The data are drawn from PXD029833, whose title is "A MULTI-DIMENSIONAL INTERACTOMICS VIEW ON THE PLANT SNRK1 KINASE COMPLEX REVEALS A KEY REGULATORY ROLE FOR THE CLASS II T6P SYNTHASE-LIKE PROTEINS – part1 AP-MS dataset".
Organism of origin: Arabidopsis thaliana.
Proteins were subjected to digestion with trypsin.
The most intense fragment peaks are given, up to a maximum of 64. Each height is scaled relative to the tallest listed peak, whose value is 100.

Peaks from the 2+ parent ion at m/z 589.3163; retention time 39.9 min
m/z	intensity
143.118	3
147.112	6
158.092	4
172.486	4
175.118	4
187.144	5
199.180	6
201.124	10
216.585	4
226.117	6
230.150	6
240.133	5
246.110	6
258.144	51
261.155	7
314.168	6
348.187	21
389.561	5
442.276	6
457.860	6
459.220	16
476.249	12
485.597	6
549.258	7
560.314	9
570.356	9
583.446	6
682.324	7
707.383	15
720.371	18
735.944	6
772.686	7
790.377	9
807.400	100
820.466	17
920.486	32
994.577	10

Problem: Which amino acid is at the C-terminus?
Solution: K (lysine).

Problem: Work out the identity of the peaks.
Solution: y1 +K (147.112); y2 +N (261.155); y3 +S (348.187); y4 +Q (476.249); y6 +MI (720.371); y7 +S (807.400); y8 +I (920.486); b3 +SGL (258.144); y4-17 (459.220); y7-17 (790.377); b3-18 (240.133); a3 (230.150); int(IS) (201.124)

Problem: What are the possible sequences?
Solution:
#1 SGLISMIQSNK (99%)
Further peaks fit a co-eluting peptide: SGTILFGSQLR/2 at m/z 589.83, with y1 (175.118); b3 (246.110); y5 (560.314); y6 (707.383); y7 (820.466)